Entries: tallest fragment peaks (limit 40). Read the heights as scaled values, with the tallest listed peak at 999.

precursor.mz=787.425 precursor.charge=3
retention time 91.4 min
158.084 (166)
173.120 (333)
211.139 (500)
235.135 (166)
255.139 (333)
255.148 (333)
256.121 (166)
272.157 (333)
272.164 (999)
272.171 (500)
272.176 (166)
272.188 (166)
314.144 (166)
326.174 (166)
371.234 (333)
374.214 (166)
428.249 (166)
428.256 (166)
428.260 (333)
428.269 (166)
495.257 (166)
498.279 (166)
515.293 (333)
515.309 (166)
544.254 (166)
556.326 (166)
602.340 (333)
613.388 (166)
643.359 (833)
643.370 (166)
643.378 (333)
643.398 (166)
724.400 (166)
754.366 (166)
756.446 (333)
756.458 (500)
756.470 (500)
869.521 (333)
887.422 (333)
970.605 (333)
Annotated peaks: 272.17 is y2, 371.23 is y3, 428.26 is y4, 515.29 is y5, 643.36 is y6, 756.45 is y7, 869.52 is y8, 255.15 is y2-NH3
Best candidate: TVPIYVEDSTLTATLLQSGVPR
How sure: highly likely
Monoisotopic mass: 2359.2635 Da
Share of listed intensity explained: 29%
Backbone bonds with an ion: 7 of 21
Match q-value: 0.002
Organism: Chlamydomonas reinhardtii
Neutral mass: 2359.253 Da
Order taken from the database: T1-T14, P21-R22

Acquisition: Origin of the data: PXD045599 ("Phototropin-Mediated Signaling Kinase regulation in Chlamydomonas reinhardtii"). The sample was obtained from Chlamydomonas reinhardtii. Phosphoproteomics of Chlamydomonas reinhardtii wild type and phototropin mutant cells to find kinases in the phototropin signaling pathway. Cells were dark acclimated and then exposed to blue light. Digest: trypsin. The mass spectrometer used for acquisition was TripleTOF 5600.